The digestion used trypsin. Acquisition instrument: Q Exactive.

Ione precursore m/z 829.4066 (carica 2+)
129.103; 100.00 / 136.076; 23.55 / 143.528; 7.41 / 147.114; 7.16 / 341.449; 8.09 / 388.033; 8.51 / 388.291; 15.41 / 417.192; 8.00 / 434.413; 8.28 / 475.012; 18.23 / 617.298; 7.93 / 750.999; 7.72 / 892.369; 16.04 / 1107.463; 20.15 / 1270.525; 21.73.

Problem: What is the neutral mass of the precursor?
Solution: 1656.799 Da, the result of (m/z minus 1.00728) times 2.

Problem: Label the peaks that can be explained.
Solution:
y1+ +K 147.114
y3+ +KL 388.291
b3+ +RME 417.192
b7+ 892.369
b9+ +QS 1107.463
b10+ +Y 1270.525
y1-H2O+ 129.103
immonium Y 136.076

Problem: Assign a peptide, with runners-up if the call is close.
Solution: {"RMESLC[+57.0215]DQSYKLK": 0.99}

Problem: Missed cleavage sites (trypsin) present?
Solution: After R1 and K11; 2 in total.

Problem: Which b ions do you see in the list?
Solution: b3, b7, b9 and b10.

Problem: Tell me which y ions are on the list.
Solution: y1 and y3.